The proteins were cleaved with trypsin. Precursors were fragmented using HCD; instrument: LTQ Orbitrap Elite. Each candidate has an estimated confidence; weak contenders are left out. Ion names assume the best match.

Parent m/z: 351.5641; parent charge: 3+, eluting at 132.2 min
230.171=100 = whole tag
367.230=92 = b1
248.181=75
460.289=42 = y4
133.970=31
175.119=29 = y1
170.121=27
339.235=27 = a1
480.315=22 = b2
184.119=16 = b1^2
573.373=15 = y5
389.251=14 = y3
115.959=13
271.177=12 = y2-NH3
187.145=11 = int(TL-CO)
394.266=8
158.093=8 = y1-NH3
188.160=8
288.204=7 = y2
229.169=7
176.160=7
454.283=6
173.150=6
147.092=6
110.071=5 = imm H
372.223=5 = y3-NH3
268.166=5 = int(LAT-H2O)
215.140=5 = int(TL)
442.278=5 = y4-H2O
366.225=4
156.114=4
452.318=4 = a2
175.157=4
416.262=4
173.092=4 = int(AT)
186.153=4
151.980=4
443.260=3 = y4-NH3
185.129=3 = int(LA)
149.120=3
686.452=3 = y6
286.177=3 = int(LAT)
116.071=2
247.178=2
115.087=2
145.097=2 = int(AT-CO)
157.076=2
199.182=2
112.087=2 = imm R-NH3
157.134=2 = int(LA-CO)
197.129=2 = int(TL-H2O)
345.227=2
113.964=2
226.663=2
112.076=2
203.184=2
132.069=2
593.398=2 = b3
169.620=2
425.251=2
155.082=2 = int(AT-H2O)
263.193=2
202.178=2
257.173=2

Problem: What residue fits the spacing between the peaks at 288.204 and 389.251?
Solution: That is a gap of 101.047, so it matches threonine (T) (residue mass 101.048).

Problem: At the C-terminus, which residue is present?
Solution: Arginine (R)

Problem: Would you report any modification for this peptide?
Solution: Yes, the peptide bears a TMT 6/10/11-plex tag on the N-terminus.

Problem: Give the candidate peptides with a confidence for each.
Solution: [TMT6plex]-HLLATLR (0.99)

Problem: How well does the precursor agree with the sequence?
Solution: Calc. m/z 351.5641, error 0.0 ppm.

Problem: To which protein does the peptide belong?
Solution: Ribosomal RNA-processing protein 8 (Rrp8, Q9DB85), residues 39 to 45.

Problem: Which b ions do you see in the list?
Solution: b1, b2 and b3.

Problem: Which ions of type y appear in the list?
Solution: y1, y2, y3, y4, y5 and y6.